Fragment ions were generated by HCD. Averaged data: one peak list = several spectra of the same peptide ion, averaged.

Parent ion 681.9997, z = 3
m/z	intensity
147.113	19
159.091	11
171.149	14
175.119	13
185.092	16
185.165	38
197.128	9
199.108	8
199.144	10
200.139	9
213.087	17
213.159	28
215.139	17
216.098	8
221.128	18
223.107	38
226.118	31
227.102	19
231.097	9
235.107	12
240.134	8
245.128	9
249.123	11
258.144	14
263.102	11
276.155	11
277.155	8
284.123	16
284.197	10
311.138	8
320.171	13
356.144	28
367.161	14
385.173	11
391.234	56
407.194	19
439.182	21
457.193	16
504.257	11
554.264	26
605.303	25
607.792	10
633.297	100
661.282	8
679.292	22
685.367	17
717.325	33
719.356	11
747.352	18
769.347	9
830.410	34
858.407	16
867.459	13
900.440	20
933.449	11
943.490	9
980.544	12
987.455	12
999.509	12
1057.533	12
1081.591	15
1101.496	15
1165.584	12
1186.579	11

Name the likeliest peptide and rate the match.
RYPSEPQENLLYFMEK, very strong, 99%

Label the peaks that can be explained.
147.113 y1+, 258.144 y2-H2O+, 276.155 y2+, 320.171 b2+, 407.194 y3+, 504.257 b4+, 554.264 y4+, 605.303 a5+, 607.792 b10++, 633.297 b5+, 717.325 y5+, 830.410 y6+, 858.407 b7+, 943.490 y7+, 987.455 b8+, 1057.533 y8+, 1101.496 b9+, 1186.579 y9+